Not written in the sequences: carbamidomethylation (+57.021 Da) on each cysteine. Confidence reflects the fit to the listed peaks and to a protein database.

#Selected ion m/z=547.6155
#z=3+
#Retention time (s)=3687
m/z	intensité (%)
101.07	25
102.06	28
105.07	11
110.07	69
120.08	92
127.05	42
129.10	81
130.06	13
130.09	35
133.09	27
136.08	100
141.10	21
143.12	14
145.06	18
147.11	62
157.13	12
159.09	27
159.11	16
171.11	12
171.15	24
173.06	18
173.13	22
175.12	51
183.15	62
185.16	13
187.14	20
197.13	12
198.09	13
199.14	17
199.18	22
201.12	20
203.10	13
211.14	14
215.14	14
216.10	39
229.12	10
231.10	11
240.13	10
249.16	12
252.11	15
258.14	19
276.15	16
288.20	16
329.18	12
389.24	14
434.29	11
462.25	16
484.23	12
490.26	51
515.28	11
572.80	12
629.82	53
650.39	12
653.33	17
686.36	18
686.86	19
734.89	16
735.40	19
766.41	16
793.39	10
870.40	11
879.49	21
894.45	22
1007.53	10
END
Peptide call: GDPIGGHIN[+0.9840]NYLLEK
Confidence: uncertain, 55%
Next best: GDPIGGHINN[+0.9840]YLLEK (uncertain, 40%)
Measured neutral mass: 1639.825 Da
Matched peaks (top candidate): [(102.06, "imm(E)"), (110.07, "imm(H)"), (129.10, "y1-H2O"), (130.09, "y1-NH3"), (136.08, "imm(Y)"), (145.06, "a2"), (147.11, "y1"), (173.06, "b2"), (258.14, "y2-H2O"), (276.15, "y2"), (389.24, "y3"), (462.25, "internal PIGGH"), (490.26, "y13(3+)"), (572.80, "y9(2+)"), (629.82, "y11(2+)"), (686.36, "y12(2+)"), (686.86, "y12(2+) M+1"), (734.89, "y13(2+)"), (735.40, "y13(2+) M+1"), (894.45, "y7"), (1007.53, "y8")]

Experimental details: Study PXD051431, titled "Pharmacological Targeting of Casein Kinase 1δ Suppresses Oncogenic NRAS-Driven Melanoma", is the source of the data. Species of origin: Homo sapiens. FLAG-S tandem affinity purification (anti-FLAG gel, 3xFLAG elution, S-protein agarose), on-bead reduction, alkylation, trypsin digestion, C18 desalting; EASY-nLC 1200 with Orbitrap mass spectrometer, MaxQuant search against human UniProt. Recorded for this sample: material: cells; treatment: bait: FLAG-S-USP46; extract: tandem affinity purification (anti-FLAG then S-protein). Protease used: trypsin. Mass spectrometer: Q Exactive. Fragmentation method: HCD.